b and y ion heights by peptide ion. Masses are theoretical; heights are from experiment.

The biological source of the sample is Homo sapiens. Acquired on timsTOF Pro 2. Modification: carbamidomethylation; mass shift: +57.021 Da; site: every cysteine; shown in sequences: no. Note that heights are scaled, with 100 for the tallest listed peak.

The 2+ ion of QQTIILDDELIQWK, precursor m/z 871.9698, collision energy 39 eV
257.124 100 b(2)+
333.192 39 y(2)+
358.172 35 b(3)+
461.251 32 y(3)+
471.256 24 b(4)+
574.335 42 y(4)+
584.340 37 b(5)+
687.419 66 y(5)+
697.424 51 b(6)+
812.451 46 b(7)+
816.461 60 y(6)+
931.488 33 y(7)+
1046.515 20 y(8)+
1056.521 18 b(9)+
1159.599 49 y(9)+
1169.605 17 b(10)+
1272.683 40 y(10)+
1282.689 33 b(11)+
1385.767 20 y(11)+
1410.747 32 b(12)+
1486.815 18 y(12)+
1614.874 39 y(13)+

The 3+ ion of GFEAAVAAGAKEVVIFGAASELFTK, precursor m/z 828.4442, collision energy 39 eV
205.097 57 b(2)+
334.140 53 b(3)+
395.229 89 y(3)+
405.177 70 b(4)+
476.214 47 b(5)+
508.313 29 y(4)+
535.779 21 y(10)++
551.780 88 b(12)++
575.282 54 b(6)+
601.314 52 b(13)++
646.320 36 b(7)+
650.848 43 b(14)++
717.357 31 b(8)+
724.388 98 y(6)+
755.911 62 y(14)++
774.378 39 b(9)+
780.925 43 b(16)++
795.425 33 y(7)+
809.435 78 b(17)++
845.415 35 b(10)+
866.462 36 y(8)+
880.473 56 b(19)++
883.988 21 y(17)++
919.507 36 y(18)++
923.483 55 y(9)+
955.025 40 y(19)++
973.510 51 b(11)+
1004.559 100 y(20)++
1040.078 38 y(21)++
1045.052 43 b(22)++
1070.552 6 y(10)+
1075.596 38 y(22)++
1102.553 14 b(12)+
1183.636 34 y(11)+
1201.621 73 b(13)+
1282.704 19 y(12)+
1300.690 56 b(14)+
1413.774 11 b(15)+

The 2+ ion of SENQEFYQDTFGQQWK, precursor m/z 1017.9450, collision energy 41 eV
333.192 99 y(2)+
459.183 37 b(4)+
461.251 76 y(3)+
588.226 62 b(5)+
589.309 23 y(4)+
646.331 100 y(5)+
735.294 83 b(6)+
793.399 45 y(6)+
894.447 75 y(7)+
898.358 58 b(7)+
1009.474 73 y(8)+
1026.416 57 b(8)+
1137.532 35 y(9)+
1141.443 20 b(9)+
1242.491 41 b(10)+
1300.596 81 y(10)+
1446.581 38 b(12)+
1447.664 75 y(11)+

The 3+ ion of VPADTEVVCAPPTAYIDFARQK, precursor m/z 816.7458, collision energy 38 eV
325.193 35 y(5)++
382.706 41 y(6)++
383.193 41 b(4)+
431.272 26 y(3)+
484.240 32 b(5)+
520.780 58 y(8)++
556.298 54 y(9)++
613.283 24 b(6)+
649.378 35 y(5)+
703.875 100 y(12)++
712.351 38 b(7)+
739.394 39 y(13)++
764.405 41 y(6)+
811.420 56 b(8)+
819.409 40 y(14)++
868.943 62 y(15)++
877.489 34 y(7)+
918.477 50 y(16)++
971.450 36 b(9)+
1033.522 40 y(18)++
1040.552 18 y(8)+
1042.487 21 b(10)+
1091.036 40 y(19)++
1111.589 13 y(9)+
1126.554 44 y(20)++
1309.690 30 y(11)+
1406.743 8 y(12)+
1477.780 16 y(13)+

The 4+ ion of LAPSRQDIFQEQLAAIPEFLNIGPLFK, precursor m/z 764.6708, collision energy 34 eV
294.181 26 y(2)+
441.246 51 b(8)++
504.318 39 y(4)+
525.314 16 b(5)+
561.340 54 y(5)+
637.861 100 y(11)++
674.424 28 y(6)+
694.403 18 y(12)++
707.360 59 b(12)++
763.902 14 b(13)++
765.440 45 y(14)++
768.400 14 b(7)+
788.466 27 y(7)+
799.420 32 b(14)++
834.939 50 b(15)++
881.484 19 b(8)+
891.481 12 b(16)++
901.551 24 y(8)+
1004.529 27 b(18)++
1028.552 26 b(9)+
1048.619 21 y(9)+
1134.605 33 b(20)++
1156.611 14 b(10)+
1177.662 15 y(10)+
1274.714 12 y(11)+
1276.679 21 b(23)++
1285.654 11 b(11)+
1413.712 14 b(12)+
1597.833 8 b(14)+
1668.870 15 b(15)+

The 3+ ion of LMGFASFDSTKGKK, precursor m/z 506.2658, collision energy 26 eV
245.132 43 b(2)+
302.153 7 b(3)+
460.324 34 y(4)+
534.788 60 y(10)++
607.291 16 b(6)+
608.322 34 y(11)++
636.833 53 y(12)++
648.404 16 y(6)+
685.842 37 b(13)++
702.353 100 y(13)++
763.431 39 y(7)+
910.499 28 y(8)+
997.531 32 y(9)+
1068.568 18 y(10)+
1272.658 23 y(12)+

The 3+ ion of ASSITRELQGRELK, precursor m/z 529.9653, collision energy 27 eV
564.828 100 y(9)++
600.328 46 b(11)++
602.362 41 y(5)+
615.352 57 y(10)++
616.341 43 b(6)+
664.849 97 b(12)++
671.894 51 y(11)++
715.410 44 y(12)++
721.392 56 b(13)++
730.421 47 y(6)+
758.926 55 y(13)++
843.505 18 y(7)+
858.468 4 b(8)+

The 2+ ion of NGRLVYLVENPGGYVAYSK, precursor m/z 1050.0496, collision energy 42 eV
397.208 100 y(3)+
540.325 100 b(5)+
567.314 60 y(5)+
915.541 58 b(8)+
1044.584 10 b(9)+
1055.516 74 y(10)+
1158.627 47 b(10)+